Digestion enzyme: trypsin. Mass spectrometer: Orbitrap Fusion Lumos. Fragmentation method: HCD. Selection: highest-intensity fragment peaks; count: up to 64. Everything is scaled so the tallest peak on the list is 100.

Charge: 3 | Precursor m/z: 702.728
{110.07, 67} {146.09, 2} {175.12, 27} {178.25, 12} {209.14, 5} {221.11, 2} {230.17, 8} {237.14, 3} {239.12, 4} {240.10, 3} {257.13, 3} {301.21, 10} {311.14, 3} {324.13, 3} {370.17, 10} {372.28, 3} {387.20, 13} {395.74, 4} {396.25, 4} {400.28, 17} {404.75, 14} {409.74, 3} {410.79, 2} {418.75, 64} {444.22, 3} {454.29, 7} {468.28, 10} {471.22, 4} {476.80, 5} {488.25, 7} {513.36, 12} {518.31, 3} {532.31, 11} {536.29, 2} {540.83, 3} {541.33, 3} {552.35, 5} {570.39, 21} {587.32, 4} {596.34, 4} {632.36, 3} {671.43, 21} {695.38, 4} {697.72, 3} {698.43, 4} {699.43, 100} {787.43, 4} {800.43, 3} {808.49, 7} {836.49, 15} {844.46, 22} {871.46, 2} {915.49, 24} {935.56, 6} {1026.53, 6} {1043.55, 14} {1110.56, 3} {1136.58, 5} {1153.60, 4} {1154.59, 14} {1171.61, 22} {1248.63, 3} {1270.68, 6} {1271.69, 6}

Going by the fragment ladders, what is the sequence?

The precursor's neutral mass is 2105.162 Da, given m/z 702.728 and charge 3+.

The y series is read from the C-terminus and starts from water plus a proton (19.018):
y1 175.12: +156.10 = R
y3 387.20: +212.08 = a gap consistent with D + P
y4 488.25: +101.05 = T
y5 587.32: +99.07 = V
y7 787.43: +200.11 = a gap consistent with L/I + S, or T + V
y8 844.46: +57.03 = G
y9 915.49: +71.03 = A
y10 1043.55: +128.06 = Q
y11 1171.61: +128.06 = Q
y12 1270.68: +99.07 = V
How far from the last y ion to MH+? 835.49 = an unread stretch

b-ion series, N-terminus onward, starting at 1.007 (a proton):
b1 301.21: +300.20 = A with the terminal +229.16
b2 400.28: +99.07 = V
b3 513.36: +113.08 = L/I
b4 570.39: +57.03 = G
b5 699.43: +129.04 = E
b6 836.49: +137.06 = H
b7 935.56: +99.07 = V

That gives (tmt)-AVLGEHVQQAG{200.11}VT{212.08}R; these steps do not settle the rest. Any L could be I.

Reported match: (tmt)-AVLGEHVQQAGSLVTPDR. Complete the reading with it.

- SL: calculated 200.116, observed 200.11
- PD: calculated 212.080, observed 212.08
Peptide mass: 2105.143 Da (calculated).

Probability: 99%
Identified fragments: b_5 699.43, H immonium 110.07, b_6²⁺ 418.75, y_1 175.12, y_9 915.49, y_11 1171.61, y_8 844.46, a_5 671.43, b_4 570.39, b_2 400.28, b_6 836.49, y_10 1043.55, y_11-NH3 1154.59, y_3 387.20, b_3 513.36, b_8²⁺ 532.31, y_3-NH3 370.17, b_1 301.21, b_7²⁺ 468.28, cleaved tag 230.17, y_4 488.25, a_6 808.49, y_10-NH3 1026.53, y_12 isotope 1271.69, y_12 1270.68, b_7 935.56, int(HV-CO) 209.14, b_9²⁺ 596.34, y_11-H2O 1153.60, y_4-NH3 471.22, y_5 587.32, b_12-NH3²⁺ 695.38, y_7 787.43, int(QQ) 257.13, a_2 372.28, int(HV) 237.14, b_6-H2O²⁺ 409.74, int(GEH) 324.13